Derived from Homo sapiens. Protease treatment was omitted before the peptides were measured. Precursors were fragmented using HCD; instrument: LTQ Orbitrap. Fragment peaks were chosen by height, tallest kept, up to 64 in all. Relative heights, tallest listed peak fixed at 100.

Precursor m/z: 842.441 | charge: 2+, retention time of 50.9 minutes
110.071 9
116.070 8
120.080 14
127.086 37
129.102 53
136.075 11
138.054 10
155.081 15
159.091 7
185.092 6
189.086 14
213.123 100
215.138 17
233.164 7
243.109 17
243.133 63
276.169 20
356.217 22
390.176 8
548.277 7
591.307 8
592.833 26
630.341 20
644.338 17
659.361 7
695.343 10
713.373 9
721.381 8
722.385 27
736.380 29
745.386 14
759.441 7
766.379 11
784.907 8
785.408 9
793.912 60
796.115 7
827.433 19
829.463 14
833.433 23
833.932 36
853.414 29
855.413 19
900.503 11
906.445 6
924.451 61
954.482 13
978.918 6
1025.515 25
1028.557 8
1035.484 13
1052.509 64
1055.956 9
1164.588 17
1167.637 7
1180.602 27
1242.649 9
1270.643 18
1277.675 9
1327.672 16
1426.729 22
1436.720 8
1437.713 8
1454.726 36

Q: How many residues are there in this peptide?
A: 16 residues.

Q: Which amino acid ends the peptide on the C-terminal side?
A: Proline, P.

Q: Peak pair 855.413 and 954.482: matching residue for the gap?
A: The residue mass of valine (V) is 99.068, which matches the gap of 99.069.

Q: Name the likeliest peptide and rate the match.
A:
1. GGQFLRAVAQRCPSPP, near certain

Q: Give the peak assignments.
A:
y1: 116.070
imm(F): 120.080
PS internal: 185.092
y2: 213.123
b3: 243.109
b4: 390.176
y11++: 591.307
b11++: 592.833
b12++: 644.338
b6: 659.361
b7-NH3: 713.373
y13++: 721.381
b14++: 736.380
b15++: 784.907
b15++ isotope: 785.408
b8: 829.463
precursor-H2O++: 833.433
precursor-NH3++: 833.932
y8: 855.413
b9: 900.503
y9: 954.482
y10: 1025.515
b10: 1028.557
y11-NH3: 1164.588
b11-NH3: 1167.637
b12-NH3: 1270.643
y12-NH3: 1277.675
b14-NH3: 1454.726
Probable second peptide in the scan: LEIFKQASAFSRASQ/2 at m/z 841.95, with b2 243.133, b3 356.217, y5 548.277, y6 695.343, b6 759.441, y7 766.379, y8 853.414, y9 924.451, y10 1052.509, y11 1180.602, y12 1327.672